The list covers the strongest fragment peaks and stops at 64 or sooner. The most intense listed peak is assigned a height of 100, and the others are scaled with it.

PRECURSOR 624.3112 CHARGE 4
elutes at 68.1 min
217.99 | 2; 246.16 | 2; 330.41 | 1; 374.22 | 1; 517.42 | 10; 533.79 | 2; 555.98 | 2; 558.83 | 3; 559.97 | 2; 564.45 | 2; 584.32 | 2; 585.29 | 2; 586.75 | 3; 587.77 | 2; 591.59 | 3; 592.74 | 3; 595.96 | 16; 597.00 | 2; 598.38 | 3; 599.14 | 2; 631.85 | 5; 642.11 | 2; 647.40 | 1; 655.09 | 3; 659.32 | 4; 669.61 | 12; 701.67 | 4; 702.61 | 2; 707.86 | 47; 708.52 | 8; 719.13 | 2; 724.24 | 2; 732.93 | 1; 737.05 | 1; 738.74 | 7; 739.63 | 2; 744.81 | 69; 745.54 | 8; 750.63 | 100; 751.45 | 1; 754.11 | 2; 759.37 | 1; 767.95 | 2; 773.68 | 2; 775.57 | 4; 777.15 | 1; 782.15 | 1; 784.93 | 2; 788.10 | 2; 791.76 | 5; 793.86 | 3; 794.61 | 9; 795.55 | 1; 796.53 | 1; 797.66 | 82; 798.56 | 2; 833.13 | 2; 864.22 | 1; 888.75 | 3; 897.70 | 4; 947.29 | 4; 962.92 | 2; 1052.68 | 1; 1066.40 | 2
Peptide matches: unknown
Observed mass: 2493.216 Da

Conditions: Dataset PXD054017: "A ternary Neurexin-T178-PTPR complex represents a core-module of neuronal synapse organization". Organisms in this study: Mus musculus and Rattus norvegicus. Brain or neuron membrane fractions solubilized in CL-91, affinity-purified, run briefly on SDS-PAGE, lanes cut in two sections, in-gel trypsin digest; nanoLC C18, acetic acid/acetonitrile gradient, Orbitrap Elite (CID top10) or Q Exactive HF-X (HCD top25), positive mode. Sample details: material: brain membrane fraction; treatment: affinity purification with anti-NLGN3; method: Orbitrap Elite, CID top10. Protease used: trypsin. Frag. method: CID. Fragment masses are of low resolution, good to about 0.5 m/z.